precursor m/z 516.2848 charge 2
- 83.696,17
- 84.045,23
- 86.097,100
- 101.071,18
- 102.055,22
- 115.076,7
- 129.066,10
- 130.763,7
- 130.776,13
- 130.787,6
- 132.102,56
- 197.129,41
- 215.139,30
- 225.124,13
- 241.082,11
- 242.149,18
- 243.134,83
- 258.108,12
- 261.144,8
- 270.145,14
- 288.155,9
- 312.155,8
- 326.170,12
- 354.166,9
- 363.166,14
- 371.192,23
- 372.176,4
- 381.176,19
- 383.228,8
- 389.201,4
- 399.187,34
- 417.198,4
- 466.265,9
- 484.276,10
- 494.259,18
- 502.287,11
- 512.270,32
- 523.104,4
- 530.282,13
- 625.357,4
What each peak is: 84.045 imm. E-H2O; 86.097 imm. L/I; 101.071 imm. Q; 102.055 a1+; 132.102 y1+; 215.139 a2+; 225.124 b2-H2O+; 242.149 int(LQ); 243.134 b2+; 258.108 int(QE); 261.144 y2+; 270.145 int(ISS-H2O); 288.155 int(ISS); 312.155 b3-H2O+; 371.192 y3-H2O+; 372.176 y3-NH3+; 389.201 y3+; 399.187 b4-H2O+; 417.198 b4+; 484.276 y4-H2O+; 502.287 y4+; 512.270 b5-H2O+; 530.282 b5+; 625.357 b6-H2O+
Plausible peptides:
1. EISSILQEL (near certain, 99%)
Modified residues: none
Monoisotopic mass: 1030.5546 Da
Error: +0.4 ppm
Bond coverage: 6 of 8
Precursor neutral mass: 1030.555 Da
Order taken from the database: E1-I2

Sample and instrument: The sample is from Homo sapiens. Recorded for this sample: material: leukemic blasts; clinical group: acute myeloid leukemia; extract: MHC class I peptides. No digest: the peptides were measured without adding a protease. Run on Q Exactive HF.